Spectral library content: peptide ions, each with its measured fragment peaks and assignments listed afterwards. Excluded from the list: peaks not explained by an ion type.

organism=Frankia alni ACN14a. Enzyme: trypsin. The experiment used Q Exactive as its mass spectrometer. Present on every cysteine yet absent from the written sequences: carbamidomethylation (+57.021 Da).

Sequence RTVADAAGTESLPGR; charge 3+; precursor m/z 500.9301
131.081:10% "GT-CO internal"
141.066:14% "GT-H2O internal"
159.077:10% "GT internal"
165.100:14% "y3++"
175.119:57% "y1"
307.666:11% "b6++"
312.166:25% "y3-NH3"
329.193:98% "y3"
399.710:24% "y8-H2O++"
442.278:25% "y4"
521.256:21% "b11-H2O++"
529.309:100% "y5"
543.288:87% "b5"
614.326:86% "b6"
640.340:13% "y6-H2O"
657.369:25% "a7"
658.353:51% "y6"
685.362:54% "b7"
742.385:40% "b8"
759.398:10% "y7"
798.410:24% "y8-H2O"
816.421:24% "y8"
825.422:17% "b9-H2O"
843.433:10% "b9"
1041.495:12% "b11-H2O"
P(correct): 99%